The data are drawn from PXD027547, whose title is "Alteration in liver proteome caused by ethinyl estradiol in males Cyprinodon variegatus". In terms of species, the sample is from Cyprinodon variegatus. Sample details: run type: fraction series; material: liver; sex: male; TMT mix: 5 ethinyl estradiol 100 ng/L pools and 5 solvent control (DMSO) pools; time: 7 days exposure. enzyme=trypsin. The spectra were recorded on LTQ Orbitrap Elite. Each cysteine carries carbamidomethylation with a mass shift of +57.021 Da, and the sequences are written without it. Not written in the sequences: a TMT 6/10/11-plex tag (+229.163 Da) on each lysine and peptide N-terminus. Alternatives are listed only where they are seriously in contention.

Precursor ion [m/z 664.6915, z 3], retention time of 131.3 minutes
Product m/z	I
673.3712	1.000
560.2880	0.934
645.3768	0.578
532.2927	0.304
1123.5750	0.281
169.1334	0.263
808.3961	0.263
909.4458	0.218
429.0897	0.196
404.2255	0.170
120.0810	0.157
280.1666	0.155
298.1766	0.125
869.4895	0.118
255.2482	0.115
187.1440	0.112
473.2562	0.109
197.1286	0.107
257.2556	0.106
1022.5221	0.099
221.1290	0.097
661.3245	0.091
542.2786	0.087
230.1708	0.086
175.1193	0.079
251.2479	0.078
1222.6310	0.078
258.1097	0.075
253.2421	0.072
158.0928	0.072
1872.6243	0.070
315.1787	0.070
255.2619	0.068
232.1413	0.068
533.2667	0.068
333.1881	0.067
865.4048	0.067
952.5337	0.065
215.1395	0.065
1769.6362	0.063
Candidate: EGGSIPVTLTFQEATGR
ID confidence: 99%
Precursor mass error: +0.0 ppm
Share of listed intensity explained: 85%
Cleavages seen: 13 of 16
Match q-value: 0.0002
Observed mass: 1991.053 Da
Order not shown by the fragments: E1-G3, P6-V7
Fragment assignments:
120.0810	Imm-F
158.0928	y1-NH3
169.1334	internal PV-CO
175.1193	y1
187.1440	internal TL-CO
197.1286	internal PV
215.1395	internal TL
230.1708	whole tag
232.1413	y2
258.1097	internal QE
280.1666	internal SIP-H2O
298.1766	internal SIP
315.1787	y3-H2O
333.1881	y3
404.2255	y4
473.2562	b3
532.2927	a4
533.2667	y5
542.2786	b4-H2O
560.2880	b4
645.3768	a5
661.3245	y6
673.3712	b5
808.3961	y7
869.4895	b7
909.4458	y8
952.5337	b8-H2O
1022.5221	y9
1123.5750	y10